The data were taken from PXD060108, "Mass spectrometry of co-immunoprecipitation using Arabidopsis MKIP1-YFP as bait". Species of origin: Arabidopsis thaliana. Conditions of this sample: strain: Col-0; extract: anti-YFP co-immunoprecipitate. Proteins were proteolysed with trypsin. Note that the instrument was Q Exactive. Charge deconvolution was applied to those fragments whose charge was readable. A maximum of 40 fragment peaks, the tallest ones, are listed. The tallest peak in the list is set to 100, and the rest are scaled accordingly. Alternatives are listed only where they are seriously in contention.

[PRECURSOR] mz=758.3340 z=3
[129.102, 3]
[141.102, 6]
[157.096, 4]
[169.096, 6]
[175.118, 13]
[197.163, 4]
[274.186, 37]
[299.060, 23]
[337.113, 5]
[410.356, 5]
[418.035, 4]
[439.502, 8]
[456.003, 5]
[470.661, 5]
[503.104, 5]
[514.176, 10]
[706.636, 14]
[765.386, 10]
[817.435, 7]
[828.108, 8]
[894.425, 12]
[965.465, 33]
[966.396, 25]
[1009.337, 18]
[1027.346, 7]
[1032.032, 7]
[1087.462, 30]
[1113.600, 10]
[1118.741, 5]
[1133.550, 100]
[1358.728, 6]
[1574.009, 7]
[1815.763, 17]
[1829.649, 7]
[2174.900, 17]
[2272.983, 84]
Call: VGSVDAEEDSIPAAESQFEVR, carrying a calcium ion in place of two protons (+37.947 Da) at an undetermined site
Match confidence: 90%
Neutral mass: 2271.980 Da
Ions assigned:
[129.102, 3] (a2)
[141.102, 6] (int(PA-CO))
[157.096, 4] (b2)
[169.096, 6] (int(PA))
[175.118, 13] (y1)
[197.163, 4] (?)
[274.186, 37] (y2)
[299.060, 23] (?)
[337.113, 5] (?)
[410.356, 5] (?)
[418.035, 4] (?)
[439.502, 8] (?)
[456.003, 5] (?)
[470.661, 5] (?)
[503.104, 5] (?)
[514.176, 10] (?)
[706.636, 14] (?)
[765.386, 10] (y6)
[817.435, 7] (?)
[828.108, 8] (?)
[894.425, 12] (y7)
[965.465, 33] (y8)
[966.396, 25] (?)
[1009.337, 18] (b10-H2O)
[1027.346, 7] (b10)
[1032.032, 7] (?)
[1087.462, 30] (y20^2)
[1113.600, 10] (?)
[1118.741, 5] (?)
[1133.550, 100] (y10)
[1358.728, 6] (?)
[1574.009, 7] (?)
[1815.763, 17] (y16)
[1829.649, 7] (?)
[2174.900, 17] (?)
[2272.983, 84] (precursor)